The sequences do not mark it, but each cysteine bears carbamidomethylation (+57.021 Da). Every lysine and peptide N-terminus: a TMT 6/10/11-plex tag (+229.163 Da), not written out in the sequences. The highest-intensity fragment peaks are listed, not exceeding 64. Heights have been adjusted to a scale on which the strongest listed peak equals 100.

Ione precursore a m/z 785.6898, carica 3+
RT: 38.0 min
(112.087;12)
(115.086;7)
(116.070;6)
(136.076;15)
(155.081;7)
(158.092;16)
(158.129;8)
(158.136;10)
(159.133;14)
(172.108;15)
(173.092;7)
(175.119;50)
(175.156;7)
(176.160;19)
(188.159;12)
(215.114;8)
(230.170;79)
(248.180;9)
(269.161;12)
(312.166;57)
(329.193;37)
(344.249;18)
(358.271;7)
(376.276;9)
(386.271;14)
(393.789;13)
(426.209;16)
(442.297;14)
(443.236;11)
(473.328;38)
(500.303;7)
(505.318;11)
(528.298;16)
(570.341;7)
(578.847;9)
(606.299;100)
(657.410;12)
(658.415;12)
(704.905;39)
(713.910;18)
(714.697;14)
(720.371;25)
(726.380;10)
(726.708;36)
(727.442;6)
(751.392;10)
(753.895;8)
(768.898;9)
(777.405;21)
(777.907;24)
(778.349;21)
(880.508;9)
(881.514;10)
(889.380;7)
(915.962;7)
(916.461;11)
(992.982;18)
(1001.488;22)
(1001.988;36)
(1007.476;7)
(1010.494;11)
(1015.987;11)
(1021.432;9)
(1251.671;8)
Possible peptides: {"RKAS(+79.97)GS(+79.97)ENEGDYNPGR": 0.99}
Formula: C85[13C]8H151N27[15N]2O38P2
Precursor mass error: +0.7 ppm
Explained intensity: 41%
Bonds covered: 7 of 15
From protein: DNA topoisomerase 2-beta (TOP2B, Q02880)
Residues: 1547-1562
Protein's organism: Homo sapiens
Neutral mass: 2354.048 Da
Identified fragments:
- y5, 606.299
- intact tag, 230.170
- y3-NH3, 312.166
- y1, 175.119
- y3, 329.193
- y7, 778.349
- y1-NH3, 158.092
- y4-NH3, 426.209
- Y immonium, 136.076
- b4-H3PO4²⁺, 442.297
- b1, 386.271
- R-NH3 immonium, 112.087
- y4, 443.236
- y9, 1021.432
- y2-NH3, 215.114
- y8-H2O, 889.380

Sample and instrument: Sample origin: Homo sapiens. Experimental condition: strain: KKU-100; material: biliary tract cancer cells; extract: IMAC phosphopeptide enrichment. Enzymatic digestion was performed using trypsin. Instrument = Q Exactive.